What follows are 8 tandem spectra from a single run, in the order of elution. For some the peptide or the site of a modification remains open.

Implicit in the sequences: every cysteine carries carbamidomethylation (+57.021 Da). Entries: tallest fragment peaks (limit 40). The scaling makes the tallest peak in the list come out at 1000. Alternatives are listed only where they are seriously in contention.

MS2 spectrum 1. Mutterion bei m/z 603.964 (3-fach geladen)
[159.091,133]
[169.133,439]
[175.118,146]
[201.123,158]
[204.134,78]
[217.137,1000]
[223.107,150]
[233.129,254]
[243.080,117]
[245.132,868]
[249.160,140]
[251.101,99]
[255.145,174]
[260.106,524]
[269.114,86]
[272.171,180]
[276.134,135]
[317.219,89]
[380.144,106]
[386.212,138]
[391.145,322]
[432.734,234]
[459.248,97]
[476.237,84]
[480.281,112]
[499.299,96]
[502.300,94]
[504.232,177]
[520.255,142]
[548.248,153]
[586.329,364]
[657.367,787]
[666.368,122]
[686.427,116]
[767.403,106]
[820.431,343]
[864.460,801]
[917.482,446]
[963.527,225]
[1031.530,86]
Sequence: MQMIFQNPYASLNPR
Assignment confidence: 99%
PTMs: none
Elemental formula: C80H124N22O22S2
Fragment ions:
[159.091,133] [unassigned]
[169.133,439] [unassigned]
[175.118,146] [y1]
[201.123,158] [int. SL]
[204.134,78] [unassigned]
[217.137,1000] [unassigned]
[223.107,150] [unassigned]
[233.129,254] [unassigned]
[243.080,117] [b2-NH3]
[245.132,868] [unassigned]
[249.160,140] [unassigned]
[251.101,99] [unassigned]
[255.145,174] [y2-NH3]
[260.106,524] [b2]
[269.114,86] [unassigned]
[272.171,180] [y2]
[276.134,135] [int. FQ]
[317.219,89] [unassigned]
[380.144,106] [unassigned]
[386.212,138] [y3]
[391.145,322] [b3]
[432.734,234] [unassigned]
[459.248,97] [y8++]
[476.237,84] [a4]
[480.281,112] [unassigned]
[499.299,96] [y4]
[502.300,94] [unassigned]
[504.232,177] [b4]
[520.255,142] [int. QMIF]
[548.248,153] [unassigned]
[586.329,364] [y5]
[657.367,787] [y6]
[666.368,122] [unassigned]
[686.427,116] [unassigned]
[767.403,106] [unassigned]
[820.431,343] [y7]
[864.460,801] [unassigned]
[917.482,446] [y8]
[963.527,225] [unassigned]
[1031.530,86] [y9]
Further peaks fit a co-eluting peptide: IMVPTWYLGK/2 at m/z 604.33, with 204.134: y2; 245.132: b2; 317.219: y3; 480.281: y4; 767.403: y6; 864.460: y7; 963.527: y8

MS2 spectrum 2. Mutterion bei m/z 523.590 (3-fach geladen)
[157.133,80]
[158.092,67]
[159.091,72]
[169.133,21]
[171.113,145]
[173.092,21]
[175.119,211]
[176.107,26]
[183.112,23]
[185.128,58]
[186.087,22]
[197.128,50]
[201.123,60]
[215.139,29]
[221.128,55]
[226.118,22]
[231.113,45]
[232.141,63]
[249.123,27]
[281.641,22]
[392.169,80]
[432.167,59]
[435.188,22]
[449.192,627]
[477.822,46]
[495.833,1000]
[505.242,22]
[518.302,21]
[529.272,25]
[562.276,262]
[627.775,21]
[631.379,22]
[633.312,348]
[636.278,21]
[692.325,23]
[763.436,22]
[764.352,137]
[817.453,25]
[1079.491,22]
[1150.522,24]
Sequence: AVFTADSLMALGCGR
Assignment confidence: 99%
PTMs: only the fixed ones
Elemental formula: C66H109N19O21S2
Fragment ions:
[157.133,80] [int. AL-CO]
[158.092,67] [y1-NH3]
[159.091,72] [unassigned]
[169.133,21] [unassigned]
[171.113,145] [b2]
[173.092,21] [int. TA]
[175.119,211] [y1]
[176.107,26] [unassigned]
[183.112,23] [int. SL-H2O]
[185.128,58] [int. AL]
[186.087,22] [unassigned]
[197.128,50] [unassigned]
[201.123,60] [int. SL]
[215.139,29] [unassigned]
[221.128,55] [int. FT-CO]
[226.118,22] [unassigned]
[231.113,45] [int. FT-H2O]
[232.141,63] [y2]
[249.123,27] [int. FT]
[281.641,22] [y5++]
[392.169,80] [y3]
[432.167,59] [y4-NH3]
[435.188,22] [int. FTAD]
[449.192,627] [y4]
[477.822,46] [unassigned]
[495.833,1000] [unassigned]
[505.242,22] [unassigned]
[518.302,21] [unassigned]
[529.272,25] [unassigned]
[562.276,262] [y5]
[627.775,21] [unassigned]
[631.379,22] [unassigned]
[633.312,348] [y6]
[636.278,21] [unassigned]
[692.325,23] [b7]
[763.436,22] [unassigned]
[764.352,137] [y7]
[817.453,25] [unassigned]
[1079.491,22] [y10]
[1150.522,24] [y11]

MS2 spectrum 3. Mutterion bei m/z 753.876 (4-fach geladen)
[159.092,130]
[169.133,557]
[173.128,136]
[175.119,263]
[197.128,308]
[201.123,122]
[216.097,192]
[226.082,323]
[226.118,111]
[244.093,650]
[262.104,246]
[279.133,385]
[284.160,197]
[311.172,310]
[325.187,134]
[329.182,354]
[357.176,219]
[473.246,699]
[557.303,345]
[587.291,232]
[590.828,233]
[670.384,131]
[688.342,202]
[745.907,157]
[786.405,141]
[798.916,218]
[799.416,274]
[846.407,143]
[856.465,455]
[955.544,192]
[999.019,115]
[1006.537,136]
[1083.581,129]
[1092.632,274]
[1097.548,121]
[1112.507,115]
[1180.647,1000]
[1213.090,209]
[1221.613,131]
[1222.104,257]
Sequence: SSSLPVSYFDVELRPISTTSGTTNPSNR
Assignment confidence: 90%
PTMs: none
Elemental formula: C129H206N36O47
Fragment ions:
[159.092,130] [unassigned]
[169.133,557] [unassigned]
[173.128,136] [unassigned]
[175.119,263] [y1]
[197.128,308] [unassigned]
[201.123,122] [unassigned]
[216.097,192] [unassigned]
[226.082,323] [unassigned]
[226.118,111] [unassigned]
[244.093,650] [b3-H2O]
[262.104,246] [b3]
[279.133,385] [unassigned]
[284.160,197] [int. PVS]
[311.172,310] [unassigned]
[325.187,134] [unassigned]
[329.182,354] [unassigned]
[357.176,219] [b4-H2O]
[473.246,699] [y4]
[557.303,345] [unassigned]
[587.291,232] [y5]
[590.828,233] [unassigned]
[670.384,131] [unassigned]
[688.342,202] [y6]
[745.907,157] [unassigned]
[786.405,141] [unassigned]
[798.916,218] [unassigned]
[799.416,274] [unassigned]
[846.407,143] [y8]
[856.465,455] [unassigned]
[955.544,192] [unassigned]
[999.019,115] [unassigned]
[1006.537,136] [unassigned]
[1083.581,129] [unassigned]
[1092.632,274] [unassigned]
[1097.548,121] [unassigned]
[1112.507,115] [unassigned]
[1180.647,1000] [unassigned]
[1213.090,209] [y22-NH3++]
[1221.613,131] [unassigned]
[1222.104,257] [unassigned]

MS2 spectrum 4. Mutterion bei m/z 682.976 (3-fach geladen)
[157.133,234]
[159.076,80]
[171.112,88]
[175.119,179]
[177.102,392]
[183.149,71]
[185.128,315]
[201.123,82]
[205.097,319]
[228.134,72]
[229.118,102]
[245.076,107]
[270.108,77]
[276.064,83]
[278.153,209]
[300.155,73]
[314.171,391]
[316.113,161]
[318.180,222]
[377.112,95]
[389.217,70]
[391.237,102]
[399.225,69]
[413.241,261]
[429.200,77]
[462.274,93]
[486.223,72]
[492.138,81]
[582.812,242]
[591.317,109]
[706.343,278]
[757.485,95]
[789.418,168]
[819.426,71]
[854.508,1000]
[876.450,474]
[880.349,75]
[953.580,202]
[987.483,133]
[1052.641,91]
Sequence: GFLADCTDYQGLDEALMK
Assignment confidence: 99%
PTMs: only the fixed ones
Elemental formula: C88H135N21O31S2
Fragment ions:
[157.133,234] [unassigned]
[159.076,80] [unassigned]
[171.112,88] [unassigned]
[175.119,179] [unassigned]
[177.102,392] [a2]
[183.149,71] [unassigned]
[185.128,315] [unassigned]
[201.123,82] [unassigned]
[205.097,319] [b2]
[228.134,72] [unassigned]
[229.118,102] [unassigned]
[245.076,107] [unassigned]
[270.108,77] [unassigned]
[276.064,83] [unassigned]
[278.153,209] [y2]
[300.155,73] [int. LAD]
[314.171,391] [int. EAL]
[316.113,161] [int. DEA]
[318.180,222] [b3]
[377.112,95] [int. DCT]
[389.217,70] [b4]
[391.237,102] [y3]
[399.225,69] [unassigned]
[413.241,261] [unassigned]
[429.200,77] [int. LDEA]
[462.274,93] [y4]
[486.223,72] [unassigned]
[492.138,81] [int. DCTD]
[582.812,242] [unassigned]
[591.317,109] [y5]
[706.343,278] [y6]
[757.485,95] [unassigned]
[789.418,168] [unassigned]
[819.426,71] [y7]
[854.508,1000] [unassigned]
[876.450,474] [y8]
[880.349,75] [b8]
[953.580,202] [unassigned]
[987.483,133] [y9-NH3]
[1052.641,91] [unassigned]

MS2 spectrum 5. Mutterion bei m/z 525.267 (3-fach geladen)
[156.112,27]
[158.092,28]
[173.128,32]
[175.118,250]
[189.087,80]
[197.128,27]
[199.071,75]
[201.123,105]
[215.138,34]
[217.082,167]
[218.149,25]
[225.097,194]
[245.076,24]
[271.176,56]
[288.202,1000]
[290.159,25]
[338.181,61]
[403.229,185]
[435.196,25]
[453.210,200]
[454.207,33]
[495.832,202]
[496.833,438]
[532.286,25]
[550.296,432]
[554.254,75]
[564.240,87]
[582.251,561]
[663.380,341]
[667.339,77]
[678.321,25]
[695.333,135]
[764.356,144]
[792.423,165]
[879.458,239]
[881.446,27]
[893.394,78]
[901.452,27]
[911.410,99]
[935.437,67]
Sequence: HSLDEISEIFDLR
Assignment confidence: 99%
PTMs: none
Elemental formula: C69H108N18O24
Fragment ions:
[156.112,27] [unassigned]
[158.092,28] [y1-NH3]
[173.128,32] [int. SL-CO]
[175.118,250] [y1]
[189.087,80] [int. SE-CO]
[197.128,27] [unassigned]
[199.071,75] [int. SE-H2O]
[201.123,105] [int. SL]
[215.138,34] [unassigned]
[217.082,167] [int. SE]
[218.149,25] [unassigned]
[225.097,194] [b2]
[245.076,24] [int. DE]
[271.176,56] [y2-NH3]
[288.202,1000] [y2]
[290.159,25] [unassigned]
[338.181,61] [b3]
[403.229,185] [y3]
[435.196,25] [b4-H2O]
[453.210,200] [b4]
[454.207,33] [unassigned]
[495.832,202] [unassigned]
[496.833,438] [unassigned]
[532.286,25] [y4-H2O]
[550.296,432] [y4]
[554.254,75] [a5]
[564.240,87] [b5-H2O]
[582.251,561] [b5]
[663.380,341] [y5]
[667.339,77] [a6]
[678.321,25] [unassigned]
[695.333,135] [b6]
[764.356,144] [b7-H2O]
[792.423,165] [y6]
[879.458,239] [y7]
[881.446,27] [unassigned]
[893.394,78] [b8-H2O]
[901.452,27] [unassigned]
[911.410,99] [b8]
[935.437,67] [unassigned]

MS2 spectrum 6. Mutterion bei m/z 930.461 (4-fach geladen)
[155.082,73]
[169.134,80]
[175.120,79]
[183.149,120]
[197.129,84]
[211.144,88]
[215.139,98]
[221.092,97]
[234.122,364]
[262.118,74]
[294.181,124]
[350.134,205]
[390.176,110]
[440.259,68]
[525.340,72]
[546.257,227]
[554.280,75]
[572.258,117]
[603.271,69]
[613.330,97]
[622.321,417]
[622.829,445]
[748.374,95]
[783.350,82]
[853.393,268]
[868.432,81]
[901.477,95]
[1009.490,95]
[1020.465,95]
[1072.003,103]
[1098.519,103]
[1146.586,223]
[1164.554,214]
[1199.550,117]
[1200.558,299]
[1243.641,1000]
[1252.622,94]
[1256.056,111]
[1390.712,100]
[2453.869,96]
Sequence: YGEPVGPSTCTLTESGATDPLTAGLPPVFEAYVGHK
Assignment confidence: 60%
Runners-up: other (40%)
Fragment ions:
[155.082,73] [unassigned]
[169.134,80] [unassigned]
[175.120,79] [unassigned]
[183.149,120] [unassigned]
[197.129,84] [unassigned]
[211.144,88] [unassigned]
[215.139,98] [unassigned]
[221.092,97] [b2]
[234.122,364] [unassigned]
[262.118,74] [unassigned]
[294.181,124] [int. PPV]
[350.134,205] [b3]
[390.176,110] [unassigned]
[440.259,68] [y4]
[525.340,72] [unassigned]
[546.257,227] [b5]
[554.280,75] [unassigned]
[572.258,117] [unassigned]
[603.271,69] [b6]
[613.330,97] [y11-H2O++]
[622.321,417] [y11++]
[622.829,445] [unassigned]
[748.374,95] [unassigned]
[783.350,82] [unassigned]
[853.393,268] [unassigned]
[868.432,81] [unassigned]
[901.477,95] [unassigned]
[1009.490,95] [unassigned]
[1020.465,95] [unassigned]
[1072.003,103] [unassigned]
[1098.519,103] [unassigned]
[1146.586,223] [y10]
[1164.554,214] [unassigned]
[1199.550,117] [unassigned]
[1200.558,299] [unassigned]
[1243.641,1000] [y11]
[1252.622,94] [unassigned]
[1256.056,111] [unassigned]
[1390.712,100] [unassigned]
[2453.869,96] [unassigned]

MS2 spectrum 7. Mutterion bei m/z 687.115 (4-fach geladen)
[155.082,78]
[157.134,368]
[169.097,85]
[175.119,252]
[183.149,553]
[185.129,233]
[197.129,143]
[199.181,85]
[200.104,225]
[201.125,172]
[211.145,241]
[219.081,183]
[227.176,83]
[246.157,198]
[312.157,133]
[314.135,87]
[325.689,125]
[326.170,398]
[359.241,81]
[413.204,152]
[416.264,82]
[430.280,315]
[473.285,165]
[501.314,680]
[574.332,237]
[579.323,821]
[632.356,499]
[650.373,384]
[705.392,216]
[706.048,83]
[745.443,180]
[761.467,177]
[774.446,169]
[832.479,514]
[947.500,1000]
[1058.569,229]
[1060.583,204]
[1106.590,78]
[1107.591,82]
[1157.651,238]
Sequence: LLSPGYEEAALTPAGTGADVAFLAALAR
Assignment confidence: 90%
PTMs: none
Elemental formula: C124H197N31O39
Fragment ions:
[155.082,78] [unassigned]
[157.134,368] [unassigned]
[169.097,85] [unassigned]
[175.119,252] [y1]
[183.149,553] [unassigned]
[185.129,233] [unassigned]
[197.129,143] [unassigned]
[199.181,85] [a2]
[200.104,225] [unassigned]
[201.125,172] [unassigned]
[211.145,241] [unassigned]
[219.081,183] [unassigned]
[227.176,83] [b2]
[246.157,198] [y2]
[312.157,133] [unassigned]
[314.135,87] [unassigned]
[325.689,125] [unassigned]
[326.170,398] [unassigned]
[359.241,81] [y3]
[413.204,152] [unassigned]
[416.264,82] [unassigned]
[430.280,315] [y4]
[473.285,165] [unassigned]
[501.314,680] [y5]
[574.332,237] [unassigned]
[579.323,821] [y12-NH3++]
[632.356,499] [unassigned]
[650.373,384] [unassigned]
[705.392,216] [unassigned]
[706.048,83] [unassigned]
[745.443,180] [unassigned]
[761.467,177] [y7]
[774.446,169] [unassigned]
[832.479,514] [unassigned]
[947.500,1000] [unassigned]
[1058.569,229] [unassigned]
[1060.583,204] [unassigned]
[1106.590,78] [unassigned]
[1107.591,82] [unassigned]
[1157.651,238] [unassigned]

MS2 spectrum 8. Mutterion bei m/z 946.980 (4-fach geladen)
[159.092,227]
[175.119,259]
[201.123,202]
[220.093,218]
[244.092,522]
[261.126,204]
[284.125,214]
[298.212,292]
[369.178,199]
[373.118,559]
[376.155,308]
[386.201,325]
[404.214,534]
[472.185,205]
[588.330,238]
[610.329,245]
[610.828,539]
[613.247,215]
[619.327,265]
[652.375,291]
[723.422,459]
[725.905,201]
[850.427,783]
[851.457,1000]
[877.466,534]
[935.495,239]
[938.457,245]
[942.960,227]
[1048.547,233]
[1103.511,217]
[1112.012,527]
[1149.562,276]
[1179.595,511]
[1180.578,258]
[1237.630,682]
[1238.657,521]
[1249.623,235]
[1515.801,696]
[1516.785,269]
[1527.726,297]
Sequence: RVDPLAAQLGSEIVLPCDVGDEASIDTLFDALEQK
Assignment confidence: 90%
PTMs: only the fixed ones
Elemental formula: C164H266N42O58S
Fragment ions:
[159.092,227] [unassigned]
[175.119,259] [unassigned]
[201.123,202] [int. SI]
[220.093,218] [unassigned]
[244.092,522] [unassigned]
[261.126,204] [unassigned]
[284.125,214] [unassigned]
[298.212,292] [unassigned]
[369.178,199] [unassigned]
[373.118,559] [int. PCD]
[376.155,308] [unassigned]
[386.201,325] [y3-H2O]
[404.214,534] [y3]
[472.185,205] [int. PCDV]
[588.330,238] [y5]
[610.329,245] [b12-H2O++]
[610.828,539] [b12-NH3++]
[613.247,215] [unassigned]
[619.327,265] [b12++]
[652.375,291] [b6]
[723.422,459] [b7]
[725.905,201] [unassigned]
[850.427,783] [y7]
[851.457,1000] [b8]
[877.466,534] [unassigned]
[935.495,239] [unassigned]
[938.457,245] [unassigned]
[942.960,227] [unassigned]
[1048.547,233] [unassigned]
[1103.511,217] [y20-NH3++]
[1112.012,527] [y20++]
[1149.562,276] [unassigned]
[1179.595,511] [y10]
[1180.578,258] [unassigned]
[1237.630,682] [b12]
[1238.657,521] [unassigned]
[1249.623,235] [unassigned]
[1515.801,696] [unassigned]
[1516.785,269] [unassigned]
[1527.726,297] [unassigned]

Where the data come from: Organisms in this study: Alteromonas macleodii and Ruegeria pomeroyi DSS-3. Recorded for this sample: strain: DSS-3; material: cells; medium: acetate. Peptides were produced with trypsin as the protease. Acquired on Orbitrap Fusion.